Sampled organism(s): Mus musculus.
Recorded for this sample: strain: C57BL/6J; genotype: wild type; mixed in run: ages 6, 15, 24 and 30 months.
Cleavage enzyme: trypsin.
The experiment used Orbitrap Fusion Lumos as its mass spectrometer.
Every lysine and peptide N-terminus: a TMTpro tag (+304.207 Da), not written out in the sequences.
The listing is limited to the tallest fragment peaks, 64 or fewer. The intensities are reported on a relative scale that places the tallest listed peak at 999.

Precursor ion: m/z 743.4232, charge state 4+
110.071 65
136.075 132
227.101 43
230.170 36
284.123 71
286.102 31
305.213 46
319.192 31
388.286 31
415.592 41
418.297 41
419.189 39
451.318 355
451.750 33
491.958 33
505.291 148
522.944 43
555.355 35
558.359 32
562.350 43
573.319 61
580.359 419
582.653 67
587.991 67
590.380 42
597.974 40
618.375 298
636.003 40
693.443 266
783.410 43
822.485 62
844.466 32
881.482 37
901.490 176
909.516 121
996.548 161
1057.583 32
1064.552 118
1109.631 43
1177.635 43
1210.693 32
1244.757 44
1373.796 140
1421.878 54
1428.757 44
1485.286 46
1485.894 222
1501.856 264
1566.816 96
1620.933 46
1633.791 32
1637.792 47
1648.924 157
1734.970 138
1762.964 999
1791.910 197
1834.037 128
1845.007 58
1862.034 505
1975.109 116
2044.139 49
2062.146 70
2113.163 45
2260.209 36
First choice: LHQKEEQFNVLSSELEK
How sure: high, 99%
PTMs: only the fixed ones
Elemental formula: C114[13C]21H219N27[15N]6O40
Monoisotopic mass: 2969.6644 Da
Intensity explained: 63%
Bonds covered: 15 of 16
Peak assignments: b9 = 1762.96, b10 = 1862.03, y2 = 580.36, y1 = 451.32, y3 = 693.44, b7 = 1501.86, y6 = 996.55, b8 = 1648.92, b6 = 1373.80, a9 = 1734.97, a10 = 1834.04, y5 = 909.52, b11 = 1975.11, b12 = 2062.15, immonium H = 110.07, y4 = 822.49, b10-NH3 = 1845.01, b12-H2O = 2044.14, intact tag = 305.21, a8 = 1620.93, b5 = 1244.76, y7 = 1109.63, y2-H2O = 562.35, b5^3 = 415.59, b1 = 418.30, b14-H2O = 2260.21, b2 = 555.36, b4^2 = 558.36